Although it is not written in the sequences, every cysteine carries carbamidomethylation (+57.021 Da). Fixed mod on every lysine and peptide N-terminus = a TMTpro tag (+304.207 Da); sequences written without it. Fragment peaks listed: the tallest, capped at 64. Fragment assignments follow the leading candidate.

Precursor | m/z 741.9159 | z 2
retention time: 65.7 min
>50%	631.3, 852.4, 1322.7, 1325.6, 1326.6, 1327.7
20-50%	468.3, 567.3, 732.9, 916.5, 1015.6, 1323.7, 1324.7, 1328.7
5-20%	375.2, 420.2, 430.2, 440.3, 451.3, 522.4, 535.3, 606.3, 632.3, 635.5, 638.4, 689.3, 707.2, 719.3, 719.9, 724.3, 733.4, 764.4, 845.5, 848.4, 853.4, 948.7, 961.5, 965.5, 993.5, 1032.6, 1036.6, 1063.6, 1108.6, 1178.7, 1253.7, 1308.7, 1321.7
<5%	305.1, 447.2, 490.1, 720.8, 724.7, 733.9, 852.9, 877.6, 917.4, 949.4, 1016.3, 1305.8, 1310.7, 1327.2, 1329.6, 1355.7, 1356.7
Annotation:
430.2 y4-NH3
440.3 a1
447.2 y4
468.3 b1
567.3 b2
631.3 y6
632.3 y6 isotope
638.4 b3
719.3 b4-H2O
732.9 precursor-H2O++
845.5 y8
852.4 b5
916.5 y9
917.4 y9 isotope
965.5 b6
1015.6 y10
1036.6 b7
1308.7 b10
Putative peptide: YVAVDLAGTNR [high]
Calculated monoisotopic mass: 1481.8163 Da; Error: +0.7 ppm; Intensity explained: 41%; Bonds covered: 7 of 10; Taxon: Streptomyces formicae; Measured neutral mass: 1481.817 Da; Order taken from the database: V4-D5, G8-N10

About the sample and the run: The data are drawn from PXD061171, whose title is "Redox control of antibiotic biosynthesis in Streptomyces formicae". The sample material stems from Streptomyces formicae. The sample: material: whole-cell biomass; medium: SFM agar; time: 5 days growth. The sample was digested using trypsin. Instrument used: Orbitrap Eclipse. Fragmentation used: CID. Expect fragment mass errors of up to 0.5 m/z.